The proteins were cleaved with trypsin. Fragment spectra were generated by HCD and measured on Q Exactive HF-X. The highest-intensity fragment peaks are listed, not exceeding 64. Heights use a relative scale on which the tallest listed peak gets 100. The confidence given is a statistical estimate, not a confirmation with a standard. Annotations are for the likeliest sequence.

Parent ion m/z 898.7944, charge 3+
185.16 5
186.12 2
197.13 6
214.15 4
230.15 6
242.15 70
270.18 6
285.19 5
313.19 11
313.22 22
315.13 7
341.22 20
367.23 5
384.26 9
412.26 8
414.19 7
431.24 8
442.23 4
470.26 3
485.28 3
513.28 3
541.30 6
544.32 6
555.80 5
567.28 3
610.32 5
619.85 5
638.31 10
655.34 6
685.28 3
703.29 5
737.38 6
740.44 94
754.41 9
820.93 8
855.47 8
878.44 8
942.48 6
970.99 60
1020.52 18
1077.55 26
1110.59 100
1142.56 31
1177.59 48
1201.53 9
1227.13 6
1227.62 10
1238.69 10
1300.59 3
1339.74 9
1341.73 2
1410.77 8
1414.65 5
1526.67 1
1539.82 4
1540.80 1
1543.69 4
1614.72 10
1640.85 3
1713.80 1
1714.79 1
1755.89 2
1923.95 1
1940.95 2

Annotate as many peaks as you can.
431.24: y3 +QQR; 544.32: y4 +I; 740.44: y6 +PV; 855.47: y7 +D; 1110.59: y10 +PSA; 555.80: y10^2; 1238.69: y11 +K; 619.85: y11^2; 1339.74: y12 +T; 1410.77: y13 +A; 1539.82: y14 +E; 1640.85: y15 +T; 820.93: y15^2; 1755.89: y16 +D; 878.44: y16^2; 942.48: y17^2 +Q; 1940.95: y18 +G; 970.99: y18^2; 1020.52: y19^2 +V; 1077.55: y20^2 +N; 1177.59: y22^2 +AE; 1227.13: y23^2 +V; 242.15: b3 +AGL; 341.22: b4 +V; 412.26: b5 +A; 541.30: b6 +E; 655.34: b7 +N; 754.41: b8 +V; 1923.95: y18-NH3; 638.31: b7-NH3; 737.38: b8-NH3; 214.15: a3; 313.22: a4; 384.26: a5; 197.13: internal PV; 230.15: internal TK; 270.18: internal GLV; 313.19: internal KPS; 315.13: internal AEN; 567.28: internal PSADPV

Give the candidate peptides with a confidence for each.
AGLVAENVGQDTEATKPSADPVIQQR
Probability: 99%

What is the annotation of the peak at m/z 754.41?
Peak at m/z 754.41, assigned b8: the first 8 residues (AGLVAENV), charge 1+.